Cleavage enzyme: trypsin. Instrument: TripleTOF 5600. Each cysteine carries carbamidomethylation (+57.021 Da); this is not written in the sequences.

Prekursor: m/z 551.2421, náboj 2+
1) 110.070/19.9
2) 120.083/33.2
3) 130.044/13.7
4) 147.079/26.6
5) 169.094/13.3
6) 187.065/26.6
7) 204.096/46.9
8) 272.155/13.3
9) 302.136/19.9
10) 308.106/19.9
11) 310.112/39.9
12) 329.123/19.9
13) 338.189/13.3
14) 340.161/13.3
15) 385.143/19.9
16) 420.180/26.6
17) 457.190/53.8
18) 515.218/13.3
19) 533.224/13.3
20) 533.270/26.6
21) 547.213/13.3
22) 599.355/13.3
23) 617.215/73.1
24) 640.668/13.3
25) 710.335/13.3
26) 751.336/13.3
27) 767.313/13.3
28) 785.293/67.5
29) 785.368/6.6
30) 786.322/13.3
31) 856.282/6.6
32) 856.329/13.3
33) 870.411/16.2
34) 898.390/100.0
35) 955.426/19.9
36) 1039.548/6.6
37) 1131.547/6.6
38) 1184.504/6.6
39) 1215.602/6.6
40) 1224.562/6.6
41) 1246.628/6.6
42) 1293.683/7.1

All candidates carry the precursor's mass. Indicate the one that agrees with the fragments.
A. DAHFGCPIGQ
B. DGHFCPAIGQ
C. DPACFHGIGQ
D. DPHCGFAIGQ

Final answer: B, DGHFCPAIGQ. b and y ions matched in the spectrum: 4 for A, 7 for B, 4 for C and 4 for D.

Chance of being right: 0.99
Fragment matches:
898.39,b8
617.22,b5
785.29,b7
457.19,b4
204.10,y2
310.11,b3
120.08,immonium F
110.07,immonium H
308.11,internal FC
955.43,b9